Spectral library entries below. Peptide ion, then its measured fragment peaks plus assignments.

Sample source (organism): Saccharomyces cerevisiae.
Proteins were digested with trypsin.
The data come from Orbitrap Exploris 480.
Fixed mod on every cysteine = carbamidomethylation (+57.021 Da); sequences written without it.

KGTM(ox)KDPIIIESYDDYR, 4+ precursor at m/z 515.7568
102.06; 21 (immonium E)
115.09; 6
115.97; 11
116.07; 4
119.05; 4
129.10; 15
136.08; 100 (immonium Y)
147.11; 5
159.08; 4 (int(GT))
175.12; 13 (y(1))
183.15; 14 (int(PI-CO))
187.14; 5
188.07; 4
199.18; 8 (int(II-CO))
211.14; 10 (int(PI))
215.14; 9 (int(IE-CO))
223.11; 13 (int(SY-CO))
227.18; 4 (int(II))
243.13; 6 (int(IE))
251.10; 4 (int(SY))
270.18; 3
321.16; 5 (y(2)-NH3)
324.23; 3 (int(PII))
338.18; 80 (y(2))
339.18; 7
345.22; 3
387.69; 4 (b(7)++)
398.24; 3
429.74; 3
430.24; 27
444.24; 32 (b(8)++)
453.21; 23 (y(3))
454.78; 4
462.23; 4
478.27; 4
486.78; 49
494.76; 4
500.78; 34 (b(9)++)
538.28; 4
543.33; 9
550.23; 4 (y(4)-H2O)
551.30; 4
557.32; 9 (b(10)++)
562.30; 4 (b(5))
568.24; 59 (y(4))
575.32; 4
613.33; 3 (b(6)-CH4SO)
621.85; 4 (b(11)++)
630.38; 3
656.35; 5 (b(12)-H2O++)
677.33; 10 (b(6))
731.29; 16
732.30; 3
790.41; 10
800.32; 4 (y(6)-H2O)
816.51; 4
818.33; 26 (y(6))
823.46; 4 (b(8)-CH4SO)
872.48; 3
887.47; 12 (b(8))
929.36; 8 (y(7)-H2O)
936.55; 4 (b(9)-CH4SO)
947.38; 12 (y(7))
1000.55; 11 (b(9))
Estimated confidence: 99%